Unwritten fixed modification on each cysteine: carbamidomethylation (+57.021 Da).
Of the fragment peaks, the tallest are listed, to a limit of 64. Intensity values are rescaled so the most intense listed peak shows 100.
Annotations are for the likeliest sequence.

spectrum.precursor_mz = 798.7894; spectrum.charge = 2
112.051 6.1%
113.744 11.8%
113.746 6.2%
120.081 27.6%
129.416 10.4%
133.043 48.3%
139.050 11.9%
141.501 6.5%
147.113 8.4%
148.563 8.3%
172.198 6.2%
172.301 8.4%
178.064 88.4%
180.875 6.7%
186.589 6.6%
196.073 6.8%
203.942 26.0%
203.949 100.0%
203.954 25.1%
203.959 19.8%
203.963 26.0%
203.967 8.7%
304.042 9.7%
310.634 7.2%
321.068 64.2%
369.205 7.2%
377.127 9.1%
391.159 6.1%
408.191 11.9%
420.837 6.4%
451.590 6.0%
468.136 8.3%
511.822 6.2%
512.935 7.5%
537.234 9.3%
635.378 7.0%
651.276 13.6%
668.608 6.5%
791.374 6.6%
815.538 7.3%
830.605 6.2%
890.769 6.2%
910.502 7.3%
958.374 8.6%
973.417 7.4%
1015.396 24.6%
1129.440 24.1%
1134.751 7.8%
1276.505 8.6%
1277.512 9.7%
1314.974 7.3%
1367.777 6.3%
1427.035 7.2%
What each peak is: y1 +K (147.113) | y3 +CT (408.191) | y4 +E (537.234) | y5 +N (651.276) | y7 +CF (958.374) | y8 +G (1015.396) | y9 +N (1129.440) | y10 +F (1276.505) | b2 +CC (321.068) | b3 +F (468.136) | a1 (133.043) | int(FNE) (391.159) | immonium F (120.081) | y10 M+1 (1277.512)
Putative peptide: CCFNGCFNECTK, very strong
Modified residues: only the fixed ones; Molecular formula: C63H93N19O22S4; Calculated monoisotopic mass: 1595.5625 Da; Error: +1.1 ppm; Share of listed intensity explained: 34%; Backbone bonds with an ion: 8 of 11; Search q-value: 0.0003; Stretches of unproven order: C6-F7, C10-T11

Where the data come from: Proteins were cut into peptides with trypsin. Measurements were performed with Q Exactive as the instrument.